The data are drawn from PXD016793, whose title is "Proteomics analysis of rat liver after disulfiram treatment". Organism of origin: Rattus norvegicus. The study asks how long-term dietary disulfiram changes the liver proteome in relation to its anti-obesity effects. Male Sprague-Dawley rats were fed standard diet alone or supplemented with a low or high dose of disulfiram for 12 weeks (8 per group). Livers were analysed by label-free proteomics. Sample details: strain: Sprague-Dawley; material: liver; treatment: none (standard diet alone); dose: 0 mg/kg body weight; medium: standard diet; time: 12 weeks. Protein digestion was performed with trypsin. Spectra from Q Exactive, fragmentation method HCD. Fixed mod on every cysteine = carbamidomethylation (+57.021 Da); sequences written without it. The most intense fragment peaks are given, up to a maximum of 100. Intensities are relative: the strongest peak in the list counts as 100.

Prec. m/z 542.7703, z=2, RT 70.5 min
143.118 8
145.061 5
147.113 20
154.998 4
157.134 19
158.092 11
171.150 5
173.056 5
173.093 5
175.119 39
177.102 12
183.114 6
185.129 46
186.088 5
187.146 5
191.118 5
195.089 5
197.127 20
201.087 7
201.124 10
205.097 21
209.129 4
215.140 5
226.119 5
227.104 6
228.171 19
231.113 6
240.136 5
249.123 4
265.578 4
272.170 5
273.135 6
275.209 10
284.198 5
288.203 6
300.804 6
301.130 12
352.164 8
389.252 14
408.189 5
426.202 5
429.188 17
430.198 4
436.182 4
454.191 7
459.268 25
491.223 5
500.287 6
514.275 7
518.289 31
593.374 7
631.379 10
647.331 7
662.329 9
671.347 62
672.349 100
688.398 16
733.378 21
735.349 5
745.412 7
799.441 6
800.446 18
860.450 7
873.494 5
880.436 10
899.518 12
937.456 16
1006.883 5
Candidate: FGFAEEEKK (99%)
Formula: C50H73N11O16
Monoisotopic mass: 1083.5237 Da
Share of listed intensity explained: 15%
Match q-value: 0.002
Protein match: Macrophage mannose receptor 1 (Mrc1, D3ZD31)
Protein's organism: Rattus norvegicus
Cleavage: one end was not made by the enzyme
Order not shown by the fragments: none
Fragment matches:
- 147.11: y1
- 177.10: a2
- 205.10: b2
- 275.21: y2
- 352.16: b3
- 662.33: y5
- 733.38: y6
- 880.44: y7
- 937.46: y8